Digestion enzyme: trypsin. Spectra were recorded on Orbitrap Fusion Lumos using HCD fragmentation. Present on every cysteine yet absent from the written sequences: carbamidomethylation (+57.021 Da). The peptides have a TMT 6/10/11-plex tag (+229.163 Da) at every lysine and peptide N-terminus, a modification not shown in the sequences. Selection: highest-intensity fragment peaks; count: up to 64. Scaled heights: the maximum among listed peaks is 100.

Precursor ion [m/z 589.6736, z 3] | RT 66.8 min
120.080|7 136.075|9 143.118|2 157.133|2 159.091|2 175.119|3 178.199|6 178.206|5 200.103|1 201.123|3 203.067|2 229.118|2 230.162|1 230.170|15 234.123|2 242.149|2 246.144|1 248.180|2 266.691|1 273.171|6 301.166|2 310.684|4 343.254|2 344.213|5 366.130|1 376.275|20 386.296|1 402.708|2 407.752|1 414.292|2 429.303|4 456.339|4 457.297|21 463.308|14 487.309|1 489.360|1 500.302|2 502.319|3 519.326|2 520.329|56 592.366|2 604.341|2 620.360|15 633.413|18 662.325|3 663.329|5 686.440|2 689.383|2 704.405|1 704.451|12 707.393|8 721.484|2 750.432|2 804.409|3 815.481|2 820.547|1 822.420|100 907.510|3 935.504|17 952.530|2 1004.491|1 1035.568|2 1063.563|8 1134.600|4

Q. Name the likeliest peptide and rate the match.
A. NLYSDLQALGSK
Confidence in the match: 99%

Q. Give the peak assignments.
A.
136.075 → Imm-Y
200.103 → internal-QA
201.123 → internal-DL-CO
203.067 → internal-SD
229.118 → internal-DL
230.170 → intact tag
242.149 → internal-LQ
344.213 → b1
366.130 → internal-YSD
376.275 → y1
407.752 → y6-H2O 2+
429.303 → a2
457.297 → b2
463.308 → y2
502.319 → y3-H2O
520.329 → y3
592.366 → a3
620.360 → b3
633.413 → y4
686.440 → y5-H2O
689.383 → b4-H2O
704.451 → y5
707.393 → b4
804.409 → b5-H2O
815.481 → y6-NH3
822.420 → b5
907.510 → a6
935.504 → b6
1035.568 → a7
1063.563 → b7
1134.600 → b8